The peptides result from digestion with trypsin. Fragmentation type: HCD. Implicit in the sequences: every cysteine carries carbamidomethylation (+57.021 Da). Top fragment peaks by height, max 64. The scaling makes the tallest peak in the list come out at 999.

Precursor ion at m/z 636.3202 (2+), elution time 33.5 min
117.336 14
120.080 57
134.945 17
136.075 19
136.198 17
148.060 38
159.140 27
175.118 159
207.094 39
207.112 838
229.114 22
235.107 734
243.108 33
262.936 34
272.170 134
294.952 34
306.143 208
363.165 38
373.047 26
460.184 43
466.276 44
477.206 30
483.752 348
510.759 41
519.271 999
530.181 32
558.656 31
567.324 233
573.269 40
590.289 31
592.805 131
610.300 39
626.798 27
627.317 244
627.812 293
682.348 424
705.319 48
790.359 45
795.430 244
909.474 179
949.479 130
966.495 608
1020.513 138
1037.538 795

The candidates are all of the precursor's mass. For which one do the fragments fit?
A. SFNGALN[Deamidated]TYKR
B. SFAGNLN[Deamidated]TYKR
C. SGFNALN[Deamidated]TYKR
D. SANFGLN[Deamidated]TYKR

Choice B, SFAGNLN[Deamidated]TYKR.

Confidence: 99%
Peaks accounted for: 120.080: F immonium | 136.075: Y immonium | 175.118: y1 | 207.112: a2 | 235.107: b2 | 243.108: int. AGN | 306.143: b3 | 363.165: b4 | 460.184: b5-NH3 | 466.276: y3 | 477.206: b5 | 483.752: y8^2 | 510.759: y9-NH3^2 | 519.271: y9^2 | 567.324: y4 | 573.269: b6-NH3 | 590.289: b6 | 592.805: y10^2 | 627.317: precursor-H2O^2 | 627.812: precursor-NH3^2 | 682.348: y5 | 705.319: b7 | 795.430: y6 | 909.474: y7 | 949.479: y8-NH3 | 966.495: y8 | 1020.513: y9-NH3 | 1037.538: y9